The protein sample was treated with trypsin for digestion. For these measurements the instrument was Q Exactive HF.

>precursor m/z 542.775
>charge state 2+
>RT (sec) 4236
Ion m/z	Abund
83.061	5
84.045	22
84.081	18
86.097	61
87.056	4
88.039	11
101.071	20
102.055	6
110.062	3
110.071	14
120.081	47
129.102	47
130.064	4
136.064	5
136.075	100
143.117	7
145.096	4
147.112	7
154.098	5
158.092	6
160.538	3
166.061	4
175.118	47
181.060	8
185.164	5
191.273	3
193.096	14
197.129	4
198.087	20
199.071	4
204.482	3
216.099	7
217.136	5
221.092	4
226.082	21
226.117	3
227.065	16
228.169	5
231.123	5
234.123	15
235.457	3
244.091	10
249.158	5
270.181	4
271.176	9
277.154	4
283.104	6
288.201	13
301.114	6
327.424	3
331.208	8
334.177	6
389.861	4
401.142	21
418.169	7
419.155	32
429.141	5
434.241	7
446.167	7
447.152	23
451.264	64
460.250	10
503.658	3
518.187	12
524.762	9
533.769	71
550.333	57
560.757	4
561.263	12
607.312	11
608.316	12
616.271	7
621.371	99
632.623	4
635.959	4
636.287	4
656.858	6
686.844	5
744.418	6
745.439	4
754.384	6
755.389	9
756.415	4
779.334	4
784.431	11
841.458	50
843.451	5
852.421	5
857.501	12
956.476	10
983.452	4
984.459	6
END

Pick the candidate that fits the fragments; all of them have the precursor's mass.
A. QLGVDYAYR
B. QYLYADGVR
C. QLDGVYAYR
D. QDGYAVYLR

D, that is, QDGYAVYLR.

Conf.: 99%
Ion assignments: immonium Q-NH3 (84.05), immonium L/I (86.10), immonium D (88.04), a1 (101.07), immonium Y (136.08), y1-NH3 (158.09), y1 (175.12), internal GY-CO (193.10), a2 (216.10), internal GY (221.09), b2-H2O (226.08), b2-NH3 (227.07), b2 (244.09), internal YL-CO (249.16), y2-NH3 (271.18), internal YL (277.15), b3-H2O (283.10), y2 (288.20), b3 (301.11), internal YAV (334.18), y3-NH3 (434.24), b4-H2O (446.17), b4-NH3 (447.15), y3 (451.26), b5-NH3 (518.19), parent-H2O²⁺ (533.77), y4 (550.33), b6-H2O (616.27), y5 (621.37), b7-H2O (779.33), y6 (784.43), y7 (841.46), y8 (956.48)
Looks chimeric with: NFLKHNDFFEGVR (3+, m/z 541.61): y3 (331.21), y4 (460.25), y6 (754.38), y8 (983.45)